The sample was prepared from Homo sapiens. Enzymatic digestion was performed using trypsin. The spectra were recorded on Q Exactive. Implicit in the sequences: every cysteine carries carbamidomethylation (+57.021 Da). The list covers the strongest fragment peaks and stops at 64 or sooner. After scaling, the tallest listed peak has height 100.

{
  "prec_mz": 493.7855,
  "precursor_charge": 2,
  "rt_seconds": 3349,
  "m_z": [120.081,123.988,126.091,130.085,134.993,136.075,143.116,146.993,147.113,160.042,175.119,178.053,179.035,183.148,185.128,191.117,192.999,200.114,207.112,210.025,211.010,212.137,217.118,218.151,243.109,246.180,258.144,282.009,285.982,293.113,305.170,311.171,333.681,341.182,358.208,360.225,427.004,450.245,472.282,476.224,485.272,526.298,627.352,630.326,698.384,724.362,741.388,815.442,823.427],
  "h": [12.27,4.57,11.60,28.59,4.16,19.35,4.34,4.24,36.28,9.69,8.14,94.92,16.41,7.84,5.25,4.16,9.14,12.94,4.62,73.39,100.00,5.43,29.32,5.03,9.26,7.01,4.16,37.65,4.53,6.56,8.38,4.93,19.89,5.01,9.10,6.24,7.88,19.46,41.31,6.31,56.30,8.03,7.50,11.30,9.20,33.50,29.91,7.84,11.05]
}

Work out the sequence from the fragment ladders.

With m/z 493.7855 and charge 2+, the precursor has a neutral mass of 985.556 Da.

From the C-terminus, the y series, with water plus one proton (19.018) as its origin:
y1 147.113: +128.095 = K
y2 218.151: +71.038 = A
y4 360.225: +142.074 = a mass that would fit A + A
Remaining mass between the last y ion and MH+: 626.34 = residues left unassigned

With a proton (1.007) as the starting point, the b ladder from the N-terminus reads:
b 485.272: +484.265 = residues left unassigned
b 627.352: +142.080 = a mass that would fit A + A
b 698.384: +71.032 = A
Interval from the last b ion to the full peptide (MH+ less H2O): 270.17 = residues left unassigned

The complement of y 218.151 lies 71.04 from b 698.384: A

The steps fix [484.265][142.080]AAAK, where a mass stands for residues that they leave open.

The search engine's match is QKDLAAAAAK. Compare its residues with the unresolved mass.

484.265: QKDL, 484.265 by calculation
142.080: AA, 142.074 by calculation
Its calculated mass is 985.556 Da, and the precursor gives 985.556.

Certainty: high
Matched peaks: y1 147.113 | y2 218.151 | y4 360.225 | b4 485.272 | b6 627.352 | b7 698.384 | y1-NH3 130.085 | b6-H2O(2+) 305.170 | b7-NH3(2+) 341.182 | b9-NH3 823.427